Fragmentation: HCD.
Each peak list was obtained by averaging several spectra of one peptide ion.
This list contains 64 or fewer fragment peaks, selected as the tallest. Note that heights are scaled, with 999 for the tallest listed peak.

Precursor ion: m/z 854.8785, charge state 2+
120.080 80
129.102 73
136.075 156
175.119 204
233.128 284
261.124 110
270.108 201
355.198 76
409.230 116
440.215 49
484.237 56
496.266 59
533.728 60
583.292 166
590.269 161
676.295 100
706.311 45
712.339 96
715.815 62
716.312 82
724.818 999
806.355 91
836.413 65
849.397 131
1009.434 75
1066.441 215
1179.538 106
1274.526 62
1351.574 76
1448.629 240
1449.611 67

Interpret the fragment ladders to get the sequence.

In neutral form, the 2+ precursor at m/z 854.8785 has a mass of 1707.742 Da.

With water plus a proton (19.018) as the starting point, the y ladder from the C-terminus reads:
y1 175.119: +156.101 = R
y3 409.230: +234.111 = tentatively A + Y, or F + S, or H + P, order unknown
y4 496.266: +87.036 = S
y5 583.292: +87.026 = S
y6 712.339: +129.047 = E
y7 849.397: +137.058 = H
y? 1009.434: +160.037 = tentatively C + G, order unknown
y? 1066.441: +57.007 = G
y? 1179.538: +113.097 = L/I
y? 1351.574: +172.036 = tentatively D + G, order unknown
y? 1448.629: +97.055 = P
Beyond the last y ion, up to the whole peptide (MH+): 260.12 = tentatively L/I + M(+15.99), or P + Y, order unknown

Together the steps give {260.12}P{172.036}LG{160.037}HESS{234.111}R, with each open stretch written as its mass. Any L could be I.

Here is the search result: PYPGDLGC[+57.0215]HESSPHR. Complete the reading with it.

260.12 Da is PY, whose residues add up to 260.116.
172.036 Da is GD, whose residues add up to 172.048.
160.037 Da is C[+57.0215], whose residues add up to 160.031.
234.111 Da is PH, whose residues add up to 234.112.
Its calculated mass is 1707.742 Da, and the precursor gives 1707.742.

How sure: near certain
Fragment annotation: 175.119 y1+; 409.230 y3+; 496.266 y4+; 583.292 y5+; 712.339 y6+; 849.397 y7+; 1009.434 y8+; 1066.441 y9+; 533.728 y9++; 1179.538 y10+; 590.269 y10++; 1351.574 y12+; 676.295 y12++; 1448.629 y13+; 724.818 y13++; 806.355 y14++; 261.124 b2+; 715.815 y13-H2O++; 716.312 y13-NH3++; 233.128 a2+; 270.108 int(PGD); 440.215 int(PGDLG); 136.075 Imm-Y; 1449.611 y13+ isotope